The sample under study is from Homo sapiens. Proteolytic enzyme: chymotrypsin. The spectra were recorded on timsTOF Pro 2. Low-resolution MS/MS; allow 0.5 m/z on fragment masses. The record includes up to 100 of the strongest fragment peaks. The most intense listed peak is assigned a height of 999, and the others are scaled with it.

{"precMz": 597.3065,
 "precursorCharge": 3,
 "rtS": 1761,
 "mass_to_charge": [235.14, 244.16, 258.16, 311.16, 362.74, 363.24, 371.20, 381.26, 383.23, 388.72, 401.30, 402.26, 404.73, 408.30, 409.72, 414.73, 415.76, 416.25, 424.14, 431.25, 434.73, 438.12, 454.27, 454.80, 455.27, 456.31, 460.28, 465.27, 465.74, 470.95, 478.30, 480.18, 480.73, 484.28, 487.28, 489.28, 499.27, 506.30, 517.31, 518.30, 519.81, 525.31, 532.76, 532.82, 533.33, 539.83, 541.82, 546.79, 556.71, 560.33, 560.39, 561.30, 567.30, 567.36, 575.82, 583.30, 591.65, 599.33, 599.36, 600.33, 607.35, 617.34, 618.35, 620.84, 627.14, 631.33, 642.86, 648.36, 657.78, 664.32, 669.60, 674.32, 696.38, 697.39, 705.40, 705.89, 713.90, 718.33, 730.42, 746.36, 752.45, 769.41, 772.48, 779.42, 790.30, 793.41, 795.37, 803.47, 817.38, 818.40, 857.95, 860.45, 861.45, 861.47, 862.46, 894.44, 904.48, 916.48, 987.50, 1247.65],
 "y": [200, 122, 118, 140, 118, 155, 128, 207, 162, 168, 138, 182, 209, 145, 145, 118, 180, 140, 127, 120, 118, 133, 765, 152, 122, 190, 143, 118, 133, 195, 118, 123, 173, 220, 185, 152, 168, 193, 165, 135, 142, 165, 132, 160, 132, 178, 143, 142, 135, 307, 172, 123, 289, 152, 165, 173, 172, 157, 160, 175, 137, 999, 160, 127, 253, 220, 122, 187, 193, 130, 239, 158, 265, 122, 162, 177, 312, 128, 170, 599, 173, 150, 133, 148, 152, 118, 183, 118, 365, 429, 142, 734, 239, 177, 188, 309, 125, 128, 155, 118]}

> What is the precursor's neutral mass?
First m/z − 1.00728, then × 3: 1788.898 Da.

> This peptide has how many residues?
17 residues.

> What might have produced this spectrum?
{"AYEPVWAIGTGKTATPQ": "99%"}

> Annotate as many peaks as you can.
235.14 b2 | 244.16 y2 | 402.26 y8++ | 416.25 y4 | 465.74 b8++ | 487.28 y10++ | 499.27 y5-H2O | 517.31 y5 | 560.33 b5 | 713.90 y14++ | 746.36 b6 | 803.47 y8 | 817.38 b7 | 860.45 y9 | 861.45 y9 isotope | 987.50 b9

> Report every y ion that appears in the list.
y2, y4, y5, y8, y9, y10 and y14.

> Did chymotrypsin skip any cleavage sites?
Count: 2. Location: after Y2 and W6.